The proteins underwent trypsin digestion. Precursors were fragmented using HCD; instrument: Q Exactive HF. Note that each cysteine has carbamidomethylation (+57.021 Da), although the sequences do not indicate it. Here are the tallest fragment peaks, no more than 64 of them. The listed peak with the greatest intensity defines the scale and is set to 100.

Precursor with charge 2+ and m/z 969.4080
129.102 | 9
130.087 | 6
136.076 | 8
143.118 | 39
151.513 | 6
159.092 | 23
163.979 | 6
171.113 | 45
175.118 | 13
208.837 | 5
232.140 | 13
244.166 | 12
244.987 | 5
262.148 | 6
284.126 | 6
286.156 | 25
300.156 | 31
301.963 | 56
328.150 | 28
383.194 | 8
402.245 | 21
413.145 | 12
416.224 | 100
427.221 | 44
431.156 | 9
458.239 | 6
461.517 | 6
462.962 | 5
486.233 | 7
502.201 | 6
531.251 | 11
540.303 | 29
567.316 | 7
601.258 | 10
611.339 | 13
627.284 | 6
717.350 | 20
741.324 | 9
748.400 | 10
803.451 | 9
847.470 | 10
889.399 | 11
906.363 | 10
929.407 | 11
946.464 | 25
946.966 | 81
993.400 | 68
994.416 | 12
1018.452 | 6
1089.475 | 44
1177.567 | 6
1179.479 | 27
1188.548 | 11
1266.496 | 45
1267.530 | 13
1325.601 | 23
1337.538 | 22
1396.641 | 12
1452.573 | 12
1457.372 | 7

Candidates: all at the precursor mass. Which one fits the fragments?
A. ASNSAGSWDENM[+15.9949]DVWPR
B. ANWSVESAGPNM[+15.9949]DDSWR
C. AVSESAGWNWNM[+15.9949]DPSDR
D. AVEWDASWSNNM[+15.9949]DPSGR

AVEWDASWSNNM[+15.9949]DPSGR, listed as D. Matching the b and y ions to the spectrum gives 1 for A, 1 for B, 2 for C and 14 for D.

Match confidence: 99%
Peak annotations:
y4+ 416.22
y9+ 993.40
y11+ 1266.50
b2+ 171.11
a2+ 143.12
b3+ 300.16
y10+ 1179.48
Imm-W 159.09
y12+ 1337.54
y1+ 175.12
y2+ 232.14
int. EWD-H2O 413.15
y13+ 1452.57
y9-CH4SO+ 929.41
y5+ 531.25
y8+ 906.36
b5+ 601.26
b7-H2O+ 741.32
int. EWD 431.16
b4+ 486.23
a4+ 458.24
int. WSNN 502.20